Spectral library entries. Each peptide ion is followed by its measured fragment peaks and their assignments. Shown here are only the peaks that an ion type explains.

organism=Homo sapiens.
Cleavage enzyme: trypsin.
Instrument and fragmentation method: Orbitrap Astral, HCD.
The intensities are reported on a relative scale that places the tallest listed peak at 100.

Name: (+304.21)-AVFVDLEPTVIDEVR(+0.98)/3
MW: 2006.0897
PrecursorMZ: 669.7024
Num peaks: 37
120.080 24 immonium F
159.076 35 y1-NH3+
171.112 7 internal PT-CO
173.128 7 internal TV-CO
176.103 14 y1+
181.097 20 internal PT-H2O
183.113 3 internal TV-H2O
199.106 12 internal PT
201.123 17 internal TV
215.102 15 internal VD
229.117 11 internal DL
243.133 4 internal LE
245.076 10 internal DE
258.143 14 y2-NH3+
275.172 3 y2+
280.164 20 internal PTV-H2O
298.175 21 internal PTV
305.215 5 whole tag
344.145 9 internal DEV
348.255 6 a1+
358.160 13 internal DLE
362.170 10 internal FVD
376.249 30 b1+
411.258 16 internal PTVI
429.232 5 internal TVID
447.324 4 a2+
457.229 5 internal VDLE
475.320 59 b2+
526.284 17 internal PTVID
594.394 6 a3+
622.384 75 b3+
655.325 11 internal PTVIDE
721.455 22 b4+
836.483 100 b5+
929.489 12 y8+
949.565 12 b6+
1078.612 18 b7+
Est. probability: 0.90

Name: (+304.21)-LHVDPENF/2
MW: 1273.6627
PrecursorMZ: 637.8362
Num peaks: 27
110.071 24 immonium H
120.080 12 immonium F
166.086 8 y1+
185.092 8 internal DP-CO
199.107 13 internal PE-CO
213.087 9 internal DP
227.102 33 internal PE
237.135 4 internal HV
244.090 5 internal EN
263.102 9 y2-NH3+
280.128 11 y2+
305.212 17 whole tag
324.117 4 internal DPE-H2O
341.144 36 internal PEN
342.128 27 internal DPE
352.161 9 internal HVD
385.228 100 b4++
390.302 15 a1+
418.297 65 b1+
433.754 12 b5++
498.275 6 b6++
506.225 13 y4+
527.361 20 a2+
555.356 48 b2+
626.429 11 a3+
654.428 15 b3+
769.451 52 b4+
Est. probability: 0.99

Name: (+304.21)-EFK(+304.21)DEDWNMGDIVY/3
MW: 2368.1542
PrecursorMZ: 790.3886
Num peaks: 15
120.080 36 immonium F
136.075 11 immonium Y
159.093 37 immonium W
182.080 17 y1+
281.148 31 y2+
305.213 10 whole tag
434.257 11 b1+
507.322 11 b3++
564.831 19 b4++
629.349 22 b5++
686.862 86 b6++
779.905 13 b7++
836.924 74 b8++
979.952 10 b11-NH3++
988.472 100 b11++
Est. probability: 0.99

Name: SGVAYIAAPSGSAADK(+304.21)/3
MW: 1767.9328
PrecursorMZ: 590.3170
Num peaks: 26
136.076 12 immonium Y
157.096 7 internal GV
185.091 9 internal PS
185.128 7 internal IA
207.112 13 internal AY-CO
216.136 12 a3+
224.103 10 internal PSG-H2O
235.108 11 internal AY
242.112 17 internal PSG
244.128 38 b3+
256.127 7 internal APS
297.156 12 b4-H2O+
305.214 19 whole tag
315.166 21 b4+
348.191 9 internal AYI
400.183 8 internal PSGSA
450.233 12 a5+
451.320 71 y1+
478.231 7 b5+
566.344 100 y2+
637.383 43 y3+
662.351 14 b7+
708.422 16 y4+
852.469 18 y6+
939.523 9 y7+
1036.552 10 y8+
Est. probability: 0.99